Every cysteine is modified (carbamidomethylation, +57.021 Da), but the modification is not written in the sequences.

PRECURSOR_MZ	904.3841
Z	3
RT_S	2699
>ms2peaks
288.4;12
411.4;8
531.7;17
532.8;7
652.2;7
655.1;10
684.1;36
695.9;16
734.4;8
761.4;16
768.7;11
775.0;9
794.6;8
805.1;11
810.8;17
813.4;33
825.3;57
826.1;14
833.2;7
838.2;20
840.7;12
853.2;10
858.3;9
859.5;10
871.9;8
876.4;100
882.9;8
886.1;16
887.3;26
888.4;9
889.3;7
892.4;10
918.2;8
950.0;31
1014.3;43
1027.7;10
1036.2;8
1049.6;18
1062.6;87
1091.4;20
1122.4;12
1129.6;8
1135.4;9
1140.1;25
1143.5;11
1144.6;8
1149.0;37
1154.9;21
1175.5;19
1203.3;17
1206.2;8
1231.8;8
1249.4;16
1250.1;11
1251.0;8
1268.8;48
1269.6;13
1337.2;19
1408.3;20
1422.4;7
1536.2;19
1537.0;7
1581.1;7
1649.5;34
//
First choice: ADLDPTAEDYDMAQLWDDNEDIR [99%]
Explained intensity: 65% | Cleavages seen: 13 of 22 | Neutral mass: 2710.130 Da
Fragment ions: 531.7 is y_8^2, 652.2 is y_10^2, 684.1 is b_7, 695.9 is b_13-18^2, 761.4 is y_6, 768.7 is b_14^2, 810.8 is y_13^2, 813.4 is b_8, 825.3 is b_15^2, 858.3 is y_7-18, 876.4 is y_7, 892.4 is y_14^2, 918.2 is b_16^2, 950.0 is y_15^2, 1014.3 is y_16^2, 1062.6 is y_8, 1091.4 is b_10, 1140.1 is y_19-18^2, 1149.0 is y_19^2, 1154.9 is b_20^2, 1175.5 is y_9, 1203.3 is b_21-18^2, 1268.8 is b_22^2, 1337.2 is b_12, 1408.3 is b_13, 1649.5 is b_15

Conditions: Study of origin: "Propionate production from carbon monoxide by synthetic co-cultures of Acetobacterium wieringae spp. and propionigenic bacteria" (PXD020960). The study covers Acetobacterium wieringae and Anaerotignum neopropionicum DSM 3847. The sample: strain: Acetobacterium wieringae strain JM + Anaerotignum neopropionicum DSM 3847; material: cell pellet; treatment: carbon monoxide with 20 mM acetate; medium: basal medium with 1 mM formate, 0.1 g/L yeast extract, 20 mM acetate, CO/N2/CO2 (50:30:20) headspace; time: day 15; extract: SDS lysate, in-gel trypsin digest; fraction: gel slice 2. Digest: trypsin. These are CID spectra acquired on LTQ Orbitrap. The fragment scans are low resolution (about ±0.5 m/z).